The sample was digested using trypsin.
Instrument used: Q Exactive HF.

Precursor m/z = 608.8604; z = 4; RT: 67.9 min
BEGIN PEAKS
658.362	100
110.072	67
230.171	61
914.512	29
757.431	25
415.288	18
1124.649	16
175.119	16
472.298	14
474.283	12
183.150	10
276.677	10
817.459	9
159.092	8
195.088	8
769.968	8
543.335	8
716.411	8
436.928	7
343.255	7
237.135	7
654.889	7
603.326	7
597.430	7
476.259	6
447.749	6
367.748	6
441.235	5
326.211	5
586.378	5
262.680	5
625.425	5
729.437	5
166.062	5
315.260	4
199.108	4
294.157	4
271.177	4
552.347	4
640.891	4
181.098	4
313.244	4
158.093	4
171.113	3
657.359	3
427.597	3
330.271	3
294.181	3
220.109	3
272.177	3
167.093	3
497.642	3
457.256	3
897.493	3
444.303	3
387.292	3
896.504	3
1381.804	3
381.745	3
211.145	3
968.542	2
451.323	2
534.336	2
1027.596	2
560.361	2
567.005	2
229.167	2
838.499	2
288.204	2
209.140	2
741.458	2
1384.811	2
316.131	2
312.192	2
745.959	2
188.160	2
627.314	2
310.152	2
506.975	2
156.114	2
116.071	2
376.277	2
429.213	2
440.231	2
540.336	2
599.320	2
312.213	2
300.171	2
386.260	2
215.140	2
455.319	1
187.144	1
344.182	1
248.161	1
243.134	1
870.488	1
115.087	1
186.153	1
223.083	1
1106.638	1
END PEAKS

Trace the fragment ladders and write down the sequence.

Since the precursor at m/z 608.8604 has charge 4+, its neutral mass is 2431.412 Da.

y ladder from the C-terminus, baseline water + proton = 19.018:
y1 175.119: +156.101 = R
y2 288.204: +113.085 = L/I
y3 474.283: +186.079 = W
y4 603.326: +129.043 = E
y5 716.411: +113.085 = L/I
y6 817.459: +101.048 = T
y7 914.512: +97.053 = P
y8 1027.596: +113.084 = L/I
y9 1124.649: +97.053 = P
Last y ion to whole peptide (MH+): 1307.77 = an open gap

The b series goes from the N-terminus, and its starting value is a proton (1.007):
b1 343.255: +342.248 = L/I with the terminal +229.16
b2 472.298: +129.043 = E
b3 543.335: +71.037 = A
b4 658.362: +115.027 = D
b5 757.431: +99.069 = V

Between the cleavages of b 757.431 and y 1124.649, by the precursor mass: 551.35 = an open gap

So far the sequence reads [+229.1629]-LEADV[551.35]PLPTLEWLR, with masses in place of the unread parts. Leu and Ile weigh the same, so both are written L.

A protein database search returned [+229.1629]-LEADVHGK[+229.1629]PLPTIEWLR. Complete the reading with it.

The gap of 551.35 is HGK[+229.1629], calculated 551.338.
Whole peptide: calculated 2431.399 Da, measured 2431.412.

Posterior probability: 99%
Peak identities: imm(H) (110.072), y1-NH3 (158.093), imm(W) (159.092), internal HG-CO (167.093), internal PT-CO (171.113), y1 (175.119), internal PT-H2O (181.098), internal PL-CO (183.150), internal TI-CO (187.144), internal HG (195.088), internal PT (199.108), internal VH-CO (209.140), internal PL (211.145), internal TI (215.140), intact tag (230.171), internal VH (237.135), internal IE (243.134), y2-NH3 (271.177), internal WL-CO (272.177), y2 (288.204), internal VHG (294.157), internal LPT-H2O (294.181), internal WL (300.171), internal LPT (312.192), a1 (315.260), internal EW (316.131), b1 (343.255), internal TIE (344.182), internal GK[+229.1629]-CO (387.292), internal GK[+229.1629] (415.288), internal IEW (429.213), b8+++ (436.928), internal PTIE (441.235), a2 (444.303), b6++ (447.749), internal K[+229.1629]P (455.319), y3-NH3 (457.256), b2 (472.298), y3 (474.283), b7++ (476.259), b10+++ (506.975), b3 (543.335), internal HGK[+229.1629] (552.347), y4 (603.326), internal GK[+229.1629]PL (625.425), internal PTIEW (627.314), b8++ (654.889), b4 (658.362), y5 (716.411), a5 (729.437), y10++ (741.458), b5 (757.431), y11++ (769.968), y6 (817.459), y12++ (838.499), y7-H2O (896.504), y7-NH3 (897.493), y7 (914.512), y8 (1027.596), y9-H2O (1106.638), y9 (1124.649)